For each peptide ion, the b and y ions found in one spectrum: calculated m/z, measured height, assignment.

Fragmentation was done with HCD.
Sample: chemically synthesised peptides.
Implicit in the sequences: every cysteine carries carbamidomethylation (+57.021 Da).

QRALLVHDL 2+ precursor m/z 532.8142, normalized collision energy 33
132.1019: 2 <y1>
247.1288: 4 <y2>
285.1670: 2 <b2>
291.6897: 1 <b5^2>
356.2041: 1 <b3>
384.1878: 27 <y3>
409.7534: 18 <b7^2>
467.2669: 38 <b8^2>
469.2881: 6 <b4>
483.2562: 3 <y4>
582.3722: 31 <b5>
596.3402: 1 <y5>
681.4406: 100 <b6>
709.4243: 1 <y6>
780.4614: 1 <y7>
818.4995: 4 <b7>

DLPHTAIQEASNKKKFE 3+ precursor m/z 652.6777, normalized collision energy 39
148.0604: 100 <y1>
229.1183: 40 <b2>
295.1288: 78 <y2>
318.1610: 14 <b6^2>
326.1711: 5 <b3>
397.2320: 8 <y6^2>
423.2238: 100 <y3>
440.7480: 19 <y7^2>
463.2299: 20 <b4>
476.2665: 23 <y8^2>
551.3188: 62 <y4>
564.2776: 26 <b5>
635.3148: 52 <b6>
661.3591: 14 <y11^2>
679.4138: 24 <y5>
696.8777: 8 <y12^2>
747.4016: 23 <y13^2>
748.3988: 48 <b7>
793.4567: 12 <y6>
815.9310: 7 <y14^2>
876.4574: 17 <b8>
880.4887: 29 <y7>
951.5258: 24 <y8>
1005.5000: 8 <b9>
1080.5684: 22 <y9>
1208.6270: 8 <y10>

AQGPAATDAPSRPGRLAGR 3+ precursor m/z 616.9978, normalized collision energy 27
175.1190: 2 <y1>
200.1030: 18 <b2>
257.1244: 6 <b3>
533.8151: 2 <y10^2>
569.3336: 36 <y11^2>
626.8471: 4 <y12^2>
677.3709: 11 <y13^2>
712.3260: 6 <b8>
712.8895: 11 <y14^2>
748.4080: 3 <y15^2>
796.9344: 20 <y16^2>
825.4451: 100 <y17^2>